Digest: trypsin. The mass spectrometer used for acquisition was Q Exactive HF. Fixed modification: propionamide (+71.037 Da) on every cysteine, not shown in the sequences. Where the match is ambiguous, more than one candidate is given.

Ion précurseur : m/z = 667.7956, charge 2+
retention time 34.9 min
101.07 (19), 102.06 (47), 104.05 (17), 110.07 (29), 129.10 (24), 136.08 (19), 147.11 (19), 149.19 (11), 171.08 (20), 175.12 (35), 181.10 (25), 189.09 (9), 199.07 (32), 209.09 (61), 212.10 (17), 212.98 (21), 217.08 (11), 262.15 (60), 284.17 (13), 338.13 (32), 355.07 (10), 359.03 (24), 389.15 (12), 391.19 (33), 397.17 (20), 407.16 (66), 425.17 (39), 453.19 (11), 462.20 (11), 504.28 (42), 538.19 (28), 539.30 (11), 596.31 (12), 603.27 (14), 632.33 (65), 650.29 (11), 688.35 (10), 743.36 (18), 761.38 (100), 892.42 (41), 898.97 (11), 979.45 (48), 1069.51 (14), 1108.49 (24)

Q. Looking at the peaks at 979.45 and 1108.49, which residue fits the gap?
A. The interval measures 129.04 and matches glutamate (E), residue mass 129.04.

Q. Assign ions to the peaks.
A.
175.12  y1 +R
262.15  y2 +S
391.19  y3 +E
504.28  y4 +L
632.33  y5 +Q
761.38  y6 +E
892.42  y7 +M
979.45  y8 +S
1108.49  y9 +E
603.27  y10(2+) +P
743.36  y6-18
209.09  b2-18
338.13  b3-18
425.17  b4-18
102.06  a1
199.07  ES-18 internal
217.08  ES internal
389.15  MEQ internal
101.07  immonium Q
104.05  immonium M

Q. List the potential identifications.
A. {"EPESMEQLESR": "99%"}